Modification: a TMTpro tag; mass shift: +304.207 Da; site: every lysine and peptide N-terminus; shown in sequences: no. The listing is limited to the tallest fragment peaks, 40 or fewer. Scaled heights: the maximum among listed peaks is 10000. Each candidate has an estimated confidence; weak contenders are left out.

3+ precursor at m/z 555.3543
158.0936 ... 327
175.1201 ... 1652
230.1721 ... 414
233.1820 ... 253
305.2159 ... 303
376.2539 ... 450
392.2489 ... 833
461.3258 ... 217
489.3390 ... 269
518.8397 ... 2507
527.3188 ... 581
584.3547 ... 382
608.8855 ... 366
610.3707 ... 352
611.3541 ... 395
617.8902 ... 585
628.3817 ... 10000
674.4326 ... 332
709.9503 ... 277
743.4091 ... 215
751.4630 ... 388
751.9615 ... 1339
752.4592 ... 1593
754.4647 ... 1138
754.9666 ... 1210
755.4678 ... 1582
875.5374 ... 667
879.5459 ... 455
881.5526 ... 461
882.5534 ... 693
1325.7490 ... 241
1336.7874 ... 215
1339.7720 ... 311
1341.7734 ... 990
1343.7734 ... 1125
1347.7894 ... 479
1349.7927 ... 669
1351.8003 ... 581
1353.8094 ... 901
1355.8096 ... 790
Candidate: ALKDPTLAAR
Confidence: secure
Modified residues: only the fixed ones | Error: +8.0 ppm | Intensity explained: 50% | Bond coverage: 8 of 9 | Source protein: NT-3 growth factor receptor (Ntrk3, Q6VNS1) | Residues: 573-582 | Protein's organism: Mus musculus | Observed mass: 1663.041 Da | Order taken from the database: P5-T6
What each peak is:
mz,ion
175.1201,y1
628.3817,y6
743.4091,y7
376.2539,b1
489.3390,b2
461.3258,b3++
518.8397,b4++
617.8902,b6++
674.4326,b7++
709.9503,b8++
158.0936,y1-NH3
610.3707,y6-H2O
611.3541,y6-NH3
608.8855,b6-H2O++
305.2159,whole tag

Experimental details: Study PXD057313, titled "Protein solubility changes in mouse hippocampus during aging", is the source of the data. The specimen is from Mus musculus. Hippocampal tissue fractions run on short gels, in-gel trypsin digestion, TMT18-plex labelling, pooled, basic pH RP fractionation, nano C18 90 min gradient LC-MS/MS on Orbitrap Exploris 480, data-dependent HCD. Sample details: run type: fraction series; material: hippocampus; fraction: 13. Cleaved with trypsin. Instrument = Orbitrap Exploris 480; fragmentation = HCD.